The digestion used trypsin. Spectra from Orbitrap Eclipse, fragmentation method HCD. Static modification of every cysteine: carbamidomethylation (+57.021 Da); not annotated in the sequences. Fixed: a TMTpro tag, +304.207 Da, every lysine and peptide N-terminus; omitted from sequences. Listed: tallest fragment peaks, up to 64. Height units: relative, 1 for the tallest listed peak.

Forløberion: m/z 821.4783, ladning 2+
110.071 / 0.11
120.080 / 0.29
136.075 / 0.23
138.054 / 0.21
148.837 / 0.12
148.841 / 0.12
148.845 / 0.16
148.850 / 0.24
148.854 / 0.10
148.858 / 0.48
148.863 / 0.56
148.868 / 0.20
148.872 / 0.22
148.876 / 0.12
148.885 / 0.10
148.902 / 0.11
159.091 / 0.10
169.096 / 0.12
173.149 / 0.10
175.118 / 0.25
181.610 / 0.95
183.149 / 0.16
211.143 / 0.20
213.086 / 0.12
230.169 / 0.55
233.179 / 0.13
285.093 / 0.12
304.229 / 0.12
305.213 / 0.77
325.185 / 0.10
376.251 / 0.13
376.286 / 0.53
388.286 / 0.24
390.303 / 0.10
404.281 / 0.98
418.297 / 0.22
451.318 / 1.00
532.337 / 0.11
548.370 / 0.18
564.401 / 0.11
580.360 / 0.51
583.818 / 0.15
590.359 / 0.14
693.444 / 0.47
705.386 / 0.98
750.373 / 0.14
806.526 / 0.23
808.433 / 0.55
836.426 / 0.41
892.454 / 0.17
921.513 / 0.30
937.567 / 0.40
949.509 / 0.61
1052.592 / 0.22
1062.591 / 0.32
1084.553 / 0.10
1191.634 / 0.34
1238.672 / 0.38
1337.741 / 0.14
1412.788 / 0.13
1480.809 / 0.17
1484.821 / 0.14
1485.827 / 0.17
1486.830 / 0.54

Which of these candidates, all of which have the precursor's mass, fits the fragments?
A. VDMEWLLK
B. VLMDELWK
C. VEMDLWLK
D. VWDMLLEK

Candidate D. b and y ions matched to peaks: 5 for A, 4 for B, 5 for C and 14 for D.

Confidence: confident, 99%
Peak labels: 451.318 [y1], 404.281 [b1], 705.386 [b3], 305.213 [tag ion], 949.509 [b5], 808.433 [a4], 376.286 [a1], 580.360 [y2], 693.444 [y3], 836.426 [b4], 937.567 [y5], 1238.672 [y7], 1191.634 [b7], 1062.591 [b6], 921.513 [a5], 806.526 [y4], 1052.592 [y6], 590.359 [b2], 159.091 [imm. W]